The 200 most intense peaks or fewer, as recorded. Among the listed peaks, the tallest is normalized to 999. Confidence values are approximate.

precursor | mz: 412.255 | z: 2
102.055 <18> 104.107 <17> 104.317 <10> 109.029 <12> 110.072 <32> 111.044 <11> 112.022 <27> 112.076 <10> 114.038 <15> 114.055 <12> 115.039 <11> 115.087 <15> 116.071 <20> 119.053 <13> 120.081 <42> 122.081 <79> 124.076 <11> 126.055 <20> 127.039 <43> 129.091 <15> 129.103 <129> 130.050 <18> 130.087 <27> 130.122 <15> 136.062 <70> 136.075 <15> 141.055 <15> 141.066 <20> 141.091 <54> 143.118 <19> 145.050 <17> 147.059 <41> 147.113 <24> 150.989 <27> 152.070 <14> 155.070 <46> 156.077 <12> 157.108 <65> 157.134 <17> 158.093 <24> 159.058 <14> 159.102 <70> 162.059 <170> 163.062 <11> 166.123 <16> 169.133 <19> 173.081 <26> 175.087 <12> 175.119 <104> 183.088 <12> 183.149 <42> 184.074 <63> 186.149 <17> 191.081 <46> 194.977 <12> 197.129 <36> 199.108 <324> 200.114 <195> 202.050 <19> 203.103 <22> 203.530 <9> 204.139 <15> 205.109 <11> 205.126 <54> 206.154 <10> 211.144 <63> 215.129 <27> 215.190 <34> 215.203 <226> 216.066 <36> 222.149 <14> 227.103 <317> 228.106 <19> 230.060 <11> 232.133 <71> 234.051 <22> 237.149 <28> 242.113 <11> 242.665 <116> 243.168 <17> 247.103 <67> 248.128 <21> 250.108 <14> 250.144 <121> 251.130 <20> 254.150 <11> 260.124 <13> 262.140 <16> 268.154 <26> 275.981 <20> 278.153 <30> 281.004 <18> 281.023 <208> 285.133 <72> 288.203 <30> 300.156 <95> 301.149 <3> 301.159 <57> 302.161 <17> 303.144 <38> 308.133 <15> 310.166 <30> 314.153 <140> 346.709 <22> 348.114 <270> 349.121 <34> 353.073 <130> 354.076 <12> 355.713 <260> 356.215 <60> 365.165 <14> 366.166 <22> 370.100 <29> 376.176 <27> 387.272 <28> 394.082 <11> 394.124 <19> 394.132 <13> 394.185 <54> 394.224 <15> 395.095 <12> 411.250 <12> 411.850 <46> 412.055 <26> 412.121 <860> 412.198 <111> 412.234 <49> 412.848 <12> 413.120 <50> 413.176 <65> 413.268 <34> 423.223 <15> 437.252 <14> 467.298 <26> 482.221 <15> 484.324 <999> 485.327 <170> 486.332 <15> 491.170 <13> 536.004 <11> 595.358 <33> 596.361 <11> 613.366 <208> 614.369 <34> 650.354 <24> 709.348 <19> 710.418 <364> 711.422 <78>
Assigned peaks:
mz,ion
102.055,Imm-E
157.108,y1-H2O
158.093,y1-NH3
175.119,y1
183.149,a2
211.144,b2
242.665,y4 2+
243.168,y4 2+ M+1
288.203,y2
346.709,y6-H2O 2+
355.713,y6 2+
356.215,y6 2+ M+1
387.272,y3
423.223,internal-PEPV
467.298,y4-NH3
484.324,y4
485.327,y4 M+1
486.332,y4 M+2
595.358,y5-H2O
596.361,y5-H2O M+1
613.366,y5
614.369,y5 M+1
710.418,y6
711.422,y6 M+1
Best hit: LPEPVIR
Certainty: 50%
Alternative assignments: IPEPVIR (prob. 50%)
The sequence fits with Ile and with Leu.

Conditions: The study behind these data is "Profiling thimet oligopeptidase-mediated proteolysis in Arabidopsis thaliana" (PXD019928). The specimen is from Arabidopsis thaliana. Sample details: strain: Col-0; material: leaf (rosette); genotype: wild type; time: 6 weeks; extract: TCA/acetone extract, SCX peptide enrichment. Digestion enzyme: trypsin. Instrument = Q Exactive HF-X.